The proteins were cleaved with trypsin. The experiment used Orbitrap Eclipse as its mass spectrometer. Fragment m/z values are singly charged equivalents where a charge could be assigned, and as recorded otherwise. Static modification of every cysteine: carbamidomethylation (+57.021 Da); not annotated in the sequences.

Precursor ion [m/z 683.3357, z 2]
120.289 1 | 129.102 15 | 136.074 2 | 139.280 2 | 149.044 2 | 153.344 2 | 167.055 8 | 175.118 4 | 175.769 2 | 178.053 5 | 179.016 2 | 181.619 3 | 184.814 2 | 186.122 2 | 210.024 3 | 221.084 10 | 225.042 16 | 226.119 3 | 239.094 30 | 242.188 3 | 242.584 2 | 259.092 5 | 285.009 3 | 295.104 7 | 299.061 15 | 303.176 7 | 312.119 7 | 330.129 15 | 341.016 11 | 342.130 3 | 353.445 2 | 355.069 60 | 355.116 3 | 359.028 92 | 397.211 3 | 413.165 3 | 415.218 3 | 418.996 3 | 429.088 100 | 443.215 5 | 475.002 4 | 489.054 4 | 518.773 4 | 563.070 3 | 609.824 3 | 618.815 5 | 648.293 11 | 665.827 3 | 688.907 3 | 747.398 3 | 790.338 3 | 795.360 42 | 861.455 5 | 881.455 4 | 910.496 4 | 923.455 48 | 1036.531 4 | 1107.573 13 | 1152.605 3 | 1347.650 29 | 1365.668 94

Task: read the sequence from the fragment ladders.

For precursor m/z 683.3357 and charge 2+: neutral mass 1364.657 Da.

y ladder as read from the C-terminus, with water plus a proton (19.018) as the base:
y1 175.118: +156.100 = R
y2 303.176: +128.058 = Q
y 648.293: +345.117 = residues left unassigned
y 795.360: +147.067 = F
y 923.455: +128.095 = K
y 1036.531: +113.076 = L/I
y 1107.573: +71.042 = A
Delta (MH+ - last y): 258.09 = tentatively E + E

The b series goes from the N-terminus, and its starting value is a proton (1.007):
b2 259.092: +258.085 = tentatively E + E
b3 330.129: +71.037 = A
b4 443.215: +113.086 = L/I

Partial sequence: <gap 258.085>ALKF<gap 345.117>QR. L = Leu or Ile.

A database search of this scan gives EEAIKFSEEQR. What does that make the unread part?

EE accounts for the 258.085 gap (calc. 258.085).
SEE accounts for the 345.117 gap (calc. 345.117).
The peptide's calculated mass is 1364.657 Da.

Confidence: 0.99
Annotated peaks:
m/z 175.118: y1
m/z 303.176: y2
m/z 648.293: y5
m/z 795.360: y6
m/z 923.455: y7
m/z 1036.531: y8
m/z 518.773: y8 2+
m/z 1107.573: y9
m/z 618.815: y10 2+
m/z 259.092: b2
m/z 330.129: b3
m/z 443.215: b4
m/z 312.119: b3-H2O
m/z 415.218: a4
m/z 1365.668: precursor